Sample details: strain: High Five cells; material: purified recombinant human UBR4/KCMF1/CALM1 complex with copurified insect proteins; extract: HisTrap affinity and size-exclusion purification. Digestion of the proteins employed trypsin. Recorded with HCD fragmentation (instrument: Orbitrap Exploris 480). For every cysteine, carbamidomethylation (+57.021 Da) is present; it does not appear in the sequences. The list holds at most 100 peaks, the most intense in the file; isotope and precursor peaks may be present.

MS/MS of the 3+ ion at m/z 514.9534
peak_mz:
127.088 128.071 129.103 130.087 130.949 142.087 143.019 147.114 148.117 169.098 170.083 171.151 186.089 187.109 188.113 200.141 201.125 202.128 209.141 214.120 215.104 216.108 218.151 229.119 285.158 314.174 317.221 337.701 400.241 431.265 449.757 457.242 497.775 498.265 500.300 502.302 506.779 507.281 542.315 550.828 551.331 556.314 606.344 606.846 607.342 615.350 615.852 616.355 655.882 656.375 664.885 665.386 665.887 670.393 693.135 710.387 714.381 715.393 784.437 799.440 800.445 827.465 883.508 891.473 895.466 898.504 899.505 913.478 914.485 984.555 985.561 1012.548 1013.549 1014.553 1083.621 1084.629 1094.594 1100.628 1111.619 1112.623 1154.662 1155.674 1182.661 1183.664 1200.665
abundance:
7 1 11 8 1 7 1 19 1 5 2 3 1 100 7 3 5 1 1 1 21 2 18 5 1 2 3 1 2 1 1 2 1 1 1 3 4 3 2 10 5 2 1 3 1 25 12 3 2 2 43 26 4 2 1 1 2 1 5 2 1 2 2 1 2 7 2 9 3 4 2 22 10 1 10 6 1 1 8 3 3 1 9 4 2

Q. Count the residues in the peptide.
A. 14 residues in total.

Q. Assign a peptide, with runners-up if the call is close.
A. DVVETLRDIANVAK (99%)

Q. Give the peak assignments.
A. 187.11 (a2), 664.89 (y12++), 665.39 (y12++ iso1), 615.35 (y11++), 215.10 (b2), 147.11 (y1), 218.15 (y2), 615.85 (y11++ iso1), 129.10 (y1-H2O), 550.83 (y10++), 1083.62 (y10-NH3), 130.09 (y1-NH3), 188.11 (a2 iso1), 1084.63 (y10-NH3 iso1), 551.33 (y10++ iso1), 229.12 (internal VE), 201.13 (y2-NH3), 665.89 (y12++ iso2), 317.22 (y3), 616.36 (y11++ iso2), 200.14 (y2-H2O), 502.30 (y5), 542.32 (y10-NH3++), 656.38 (y12-NH3++), 216.11 (b2 iso1), 655.88 (y12-H2O++), 314.17 (b3), 606.34 (y11-H2O++), 431.27 (y4), 214.12 (internal NV), 202.13 (y2-NH3 iso1), 1094.59 (b10-H2O), 500.30 (y9++), 148.12 (y1 iso1), 186.09 (internal AN), 285.16 (internal ANV)